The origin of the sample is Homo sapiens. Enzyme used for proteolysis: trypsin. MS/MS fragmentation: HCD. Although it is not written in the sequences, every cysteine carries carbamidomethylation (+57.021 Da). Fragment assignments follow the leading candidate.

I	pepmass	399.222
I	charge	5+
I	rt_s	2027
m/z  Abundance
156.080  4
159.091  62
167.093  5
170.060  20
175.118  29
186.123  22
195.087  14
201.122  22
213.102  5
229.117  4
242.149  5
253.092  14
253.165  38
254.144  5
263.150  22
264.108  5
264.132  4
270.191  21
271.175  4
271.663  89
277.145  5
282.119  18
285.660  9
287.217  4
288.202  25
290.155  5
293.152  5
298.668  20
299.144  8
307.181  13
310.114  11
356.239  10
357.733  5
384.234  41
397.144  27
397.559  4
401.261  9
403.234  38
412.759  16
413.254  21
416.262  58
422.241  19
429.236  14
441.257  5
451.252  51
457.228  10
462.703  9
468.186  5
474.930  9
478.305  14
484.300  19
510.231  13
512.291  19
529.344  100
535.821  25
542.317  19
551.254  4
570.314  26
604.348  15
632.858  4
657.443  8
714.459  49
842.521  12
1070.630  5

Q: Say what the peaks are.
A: 175.118 (y(1)), 288.202 (y(2)), 416.262 (y(3)), 529.344 (y(4)), 657.443 (y(5)), 714.459 (y(6)), 357.733 (y(6) 2+), 842.521 (y(7)), 478.305 (y(8) 2+), 1070.630 (y(9)), 535.821 (y(9) 2+), 604.348 (y(10) 2+), 403.234 (y(10) 3+), 632.858 (y(11) 2+), 422.241 (y(11) 3+), 451.252 (y(12) 3+), 474.930 (y(13) 3+), 270.191 (b(2)), 384.234 (b(3)), 570.314 (b(4)), 285.660 (b(4) 2+), 271.175 (y(2)-NH3), 413.254 (y(7)-NH3 2+), 253.165 (b(2)-NH3), 277.145 (b(4)-NH3 2+), 356.239 (a(3)), 542.317 (a(4)), 167.093 (int GH-CO), 186.123 (int GK), 195.087 (int GH), 201.122 (int DL-CO), 229.117 (int DL), 242.149 (int LQ), 253.092 (int HD), 264.108 (int SGH-H2O), 282.119 (int SGH), 310.114 (int GHD), 397.144 (int SGHD), 457.228 (int RNW), 159.091 (imm(W))

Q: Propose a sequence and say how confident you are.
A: LRNWASGHDLQGKLQLR (99%)

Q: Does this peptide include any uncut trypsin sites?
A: The peptide has 2, after R2 and K13.